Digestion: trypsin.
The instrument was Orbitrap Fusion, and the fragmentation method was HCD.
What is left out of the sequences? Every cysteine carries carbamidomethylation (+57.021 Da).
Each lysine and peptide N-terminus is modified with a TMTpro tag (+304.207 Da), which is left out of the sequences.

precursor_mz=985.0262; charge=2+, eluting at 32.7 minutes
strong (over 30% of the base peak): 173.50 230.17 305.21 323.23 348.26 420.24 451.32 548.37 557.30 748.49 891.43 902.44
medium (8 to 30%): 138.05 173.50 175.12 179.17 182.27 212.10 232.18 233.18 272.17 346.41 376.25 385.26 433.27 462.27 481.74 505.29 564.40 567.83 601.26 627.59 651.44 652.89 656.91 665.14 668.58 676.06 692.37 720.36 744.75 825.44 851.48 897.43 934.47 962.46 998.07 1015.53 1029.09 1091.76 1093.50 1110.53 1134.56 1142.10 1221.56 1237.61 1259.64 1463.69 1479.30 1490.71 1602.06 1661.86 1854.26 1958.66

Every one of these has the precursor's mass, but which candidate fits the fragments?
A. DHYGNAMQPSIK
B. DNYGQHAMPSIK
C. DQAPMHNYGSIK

It's A: DHYGNAMQPSIK. Matched b and y ions by option: 12 for A, 6 for B and 4 for C.

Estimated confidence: confident, 99%
Peak labels:
tag ion	305.21
b1	420.24
y1	451.32
b6^2	481.74
b2	557.30
y2	564.40
y3	651.44
a3	692.37
b3	720.36
y4	748.49
b5	891.43
a6	934.47
b6	962.46
b7	1093.50
b8	1221.56